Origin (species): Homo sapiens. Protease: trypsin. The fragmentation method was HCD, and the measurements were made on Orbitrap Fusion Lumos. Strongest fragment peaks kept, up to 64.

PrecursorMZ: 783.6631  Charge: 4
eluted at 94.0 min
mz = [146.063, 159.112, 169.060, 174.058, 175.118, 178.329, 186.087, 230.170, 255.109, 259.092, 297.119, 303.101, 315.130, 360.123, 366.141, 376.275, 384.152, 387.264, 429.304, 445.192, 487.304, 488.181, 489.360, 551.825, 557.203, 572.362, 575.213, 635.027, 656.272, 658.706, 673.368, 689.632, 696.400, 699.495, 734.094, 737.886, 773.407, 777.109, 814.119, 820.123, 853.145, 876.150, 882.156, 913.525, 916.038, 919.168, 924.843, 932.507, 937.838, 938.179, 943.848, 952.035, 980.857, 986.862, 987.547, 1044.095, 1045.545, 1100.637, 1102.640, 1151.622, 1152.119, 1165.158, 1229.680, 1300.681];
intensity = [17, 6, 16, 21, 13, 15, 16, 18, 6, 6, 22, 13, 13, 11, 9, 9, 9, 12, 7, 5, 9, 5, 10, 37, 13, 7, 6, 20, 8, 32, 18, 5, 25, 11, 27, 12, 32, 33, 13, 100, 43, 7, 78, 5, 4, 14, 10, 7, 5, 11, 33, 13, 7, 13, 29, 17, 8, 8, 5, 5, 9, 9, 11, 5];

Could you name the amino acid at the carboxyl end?
R (arginine).

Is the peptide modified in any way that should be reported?
Yes: acetylation on the N-terminus, a TMT 6/10/11-plex tag on K12 and a TMT 6/10/11-plex tag on K20.

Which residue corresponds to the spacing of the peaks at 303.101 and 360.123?
A gap of 57.022 fits glycine (G), residue mass 57.021.

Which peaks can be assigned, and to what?
  175.118 y1
  387.264 y4^2
  487.304 y6^2
  1102.640 y7
  551.825 y7^2
  673.368 y9^2
  737.886 y10^2
  773.407 y11^2
  952.035 y12^2
  635.027 y12^3
  987.547 y13^2
  658.706 y13^3
  1044.095 y14^2
  696.400 y14^3
  1100.637 y15^2
  734.094 y15^3
  1165.158 y16^2
  777.109 y16^3
  1229.680 y17^2
  820.123 y17^3
  853.145 y18^3
  882.156 y19^3
  924.843 y20^3
  943.848 y21^3
  986.862 y22^3
  174.058 b1
  303.101 b2
  360.123 b3
  488.181 b4
  575.213 b5
  557.203 b5-H2O
  656.272 b6-H2O
  146.063 a1
  186.087 internal GQ
  259.092 internal EE
  297.119 internal EGQ-H2O
  315.130 internal EGQ
  429.304 internal AK(tmt)
  445.192 internal SVEE
  230.170 whole tag

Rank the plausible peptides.
(ac)-MEGQSVEELLAK(tmt)AEQDEAEK(tmt)LQR
Posterior probability: 99%